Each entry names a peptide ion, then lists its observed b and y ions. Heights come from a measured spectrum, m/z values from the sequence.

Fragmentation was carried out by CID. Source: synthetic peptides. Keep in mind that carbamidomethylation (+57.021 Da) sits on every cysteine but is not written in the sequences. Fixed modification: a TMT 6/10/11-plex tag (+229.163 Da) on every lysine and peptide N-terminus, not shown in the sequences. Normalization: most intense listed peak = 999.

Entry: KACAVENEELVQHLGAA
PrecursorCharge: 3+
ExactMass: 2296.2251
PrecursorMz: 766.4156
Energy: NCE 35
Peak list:
1309.638; 11 (y12)
1180.596; 21 (y11)
1117.644; 21 (b6)
1066.553; 11 (y10)
988.601; 21 (b5)
984.025; 86 (b13^2)
937.510; 32 (y9)
915.495; 999 (b12^2)
889.533; 11 (b4)
851.466; 676 (b11^2)
808.468; 32 (y8)
801.932; 483 (b10^2)
745.390; 419 (b9^2)
704.857; 11 (y13^2)
680.868; 140 (b8^2)
658.465; 11 (b2)
655.323; 11 (y12^2)
616.347; 64 (b7^2)
596.315; 32 (y6)
587.428; 11 (b1)
559.326; 107 (b6^2)
494.804; 64 (b5^2)
469.259; 21 (y9^2)
468.257; 75 (y5)
445.270; 54 (b4^2)
409.752; 32 (b3^2)
331.198; 11 (y4)

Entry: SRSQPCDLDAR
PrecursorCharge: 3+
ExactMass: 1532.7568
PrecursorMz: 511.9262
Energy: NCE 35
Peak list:
680.330; 47 (b10^2)
644.811; 999 (b9^2)
531.238; 172 (y9^2)
474.267; 47 (y4)
423.692; 16 (y7^2)
246.156; 609 (y2)
175.119; 31 (y1)

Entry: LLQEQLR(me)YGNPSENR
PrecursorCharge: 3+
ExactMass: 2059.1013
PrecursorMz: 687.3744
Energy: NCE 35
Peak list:
1458.827; 10 (b10)
954.582; 160 (b6)
943.502; 340 (b14^2)
936.417; 250 (y8)
886.481; 999 (b13^2)
859.434; 330 (y14^2)
841.498; 140 (b5)
821.959; 210 (b12^2)
802.892; 40 (y13^2)
778.443; 40 (b11^2)
773.354; 170 (y7)
738.863; 40 (y12^2)
729.917; 480 (b10^2)
716.332; 60 (y6)
713.440; 160 (b4)
674.342; 220 (y11^2)
672.896; 70 (b9^2)
644.385; 50 (b8^2)
610.313; 30 (y10^2)
602.289; 190 (y5)
584.397; 170 (b3)
562.853; 70 (b7^2)
553.771; 20 (y9^2)
505.237; 20 (y4)
468.712; 10 (y8^2)
456.338; 120 (b2)
418.204; 10 (y3)
343.254; 110 (b1)
301.648; 10 (y5^2)
289.162; 250 (y2)

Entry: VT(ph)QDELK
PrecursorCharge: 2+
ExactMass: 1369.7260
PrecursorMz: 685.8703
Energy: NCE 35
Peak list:
1042.502; 60 (y6)
995.465; 150 (b6)
882.381; 140 (b5)
861.488; 999 (y5)
753.338; 430 (b4)
733.429; 260 (y4)
638.311; 819 (b3)
618.402; 799 (y3)
510.253; 170 (b2)
489.360; 380 (y2)
431.248; 10 (y5^2)
376.276; 669 (y1)
329.239; 370 (b1)

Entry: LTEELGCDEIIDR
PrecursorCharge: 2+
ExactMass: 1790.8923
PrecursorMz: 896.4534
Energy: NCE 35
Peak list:
1617.788; 490 (b12)
1502.761; 90 (b11)
1449.653; 410 (y12)
1389.677; 190 (b10)
1348.605; 130 (y11)
1276.593; 390 (b9)
1219.562; 260 (y10)
1147.550; 999 (b8)
1090.520; 430 (y9)
1032.523; 120 (b7)
977.436; 440 (y8)
920.414; 80 (y7)
872.493; 210 (b6)
815.471; 390 (b5)
760.384; 70 (y6)
725.330; 10 (y12^2)
702.387; 619 (b4)
674.806; 80 (y11^2)
645.357; 809 (y5)
573.345; 300 (b3)
545.763; 80 (y9^2)
516.314; 230 (y4)
444.302; 90 (b2)
403.230; 30 (y3)
343.254; 170 (b1)
290.146; 20 (y2)

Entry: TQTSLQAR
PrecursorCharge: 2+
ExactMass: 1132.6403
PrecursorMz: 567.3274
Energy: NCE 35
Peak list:
959.536; 889 (b7)
888.499; 999 (b6)
803.437; 869 (y7)
760.440; 829 (b5)
675.378; 440 (y6)
647.356; 659 (b4)
574.331; 200 (y5)
560.324; 320 (b3)
487.299; 170 (y4)
459.276; 350 (b2)
402.222; 10 (y7^2)
374.215; 90 (y3)
331.218; 380 (b1)
287.669; 140 (y5^2)
246.156; 70 (y2)
175.119; 310 (y1)

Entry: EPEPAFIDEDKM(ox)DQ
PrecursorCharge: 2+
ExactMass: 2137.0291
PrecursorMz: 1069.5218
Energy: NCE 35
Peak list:
1779.831; 320 (y13)
1553.735; 280 (y11)
1385.646; 80 (y9)
1372.647; 639 (b10)
1257.620; 120 (b9)
1238.577; 80 (y8)
1128.578; 519 (b8)
1125.493; 120 (y7)
1013.551; 120 (b7)
1010.466; 240 (y6)
996.487; 999 (b13^2)
938.974; 80 (b12^2)
900.466; 120 (b6)
890.419; 160 (y13^2)
881.424; 80 (y5)
865.456; 160 (b11^2)
777.371; 80 (y11^2)
766.397; 240 (y4)
753.398; 80 (b5)
585.308; 360 (b3)
359.213; 280 (b1)

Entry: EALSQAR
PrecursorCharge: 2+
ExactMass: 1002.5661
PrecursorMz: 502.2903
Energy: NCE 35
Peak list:
829.462; 799 (b6)
758.425; 932 (b5)
645.368; 999 (y6)
630.366; 599 (b4)
574.331; 333 (y5)
543.334; 866 (b3)
461.247; 533 (y4)
430.250; 599 (b2)
374.215; 67 (y3)
359.213; 533 (b1)
287.669; 67 (y5^2)
246.156; 133 (y2)
231.127; 67 (y4^2)
175.119; 533 (y1)